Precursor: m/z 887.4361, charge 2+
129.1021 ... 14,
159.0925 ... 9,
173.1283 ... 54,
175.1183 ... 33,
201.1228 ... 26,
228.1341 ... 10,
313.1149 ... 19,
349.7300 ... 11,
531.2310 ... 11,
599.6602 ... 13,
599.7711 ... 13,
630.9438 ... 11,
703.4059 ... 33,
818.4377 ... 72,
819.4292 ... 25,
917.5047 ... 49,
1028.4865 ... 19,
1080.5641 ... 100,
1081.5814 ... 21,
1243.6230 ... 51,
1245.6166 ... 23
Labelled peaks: 173.13 a2, 175.12 y1, 201.12 b2, 228.13 int. LN, 531.23 b5, 703.41 y6, 818.44 y7, 917.50 y8, 1080.56 y9, 1243.62 y10
Proposed peptide: SLNDTYYVDSQTVLR - almost certain
Calculated monoisotopic mass: 1772.8581 Da
Share of listed intensity explained: 71%
Neutral mass: 1772.858 Da
Order not fixed by the main ion series: S1-L2, N3-T5, S10-L14

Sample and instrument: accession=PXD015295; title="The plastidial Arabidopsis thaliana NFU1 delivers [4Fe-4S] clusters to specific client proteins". Species sampled: Arabidopsis thaliana. Sample details: material: seedlings; time: 14 days; extract: anti-GFP co-immunoprecipitate. The proteins were cleaved with trypsin. The measurements were made on Q Exactive. Multiply charged fragments may be listed at their singly charged m/z, since the data were charge-deconvoluted.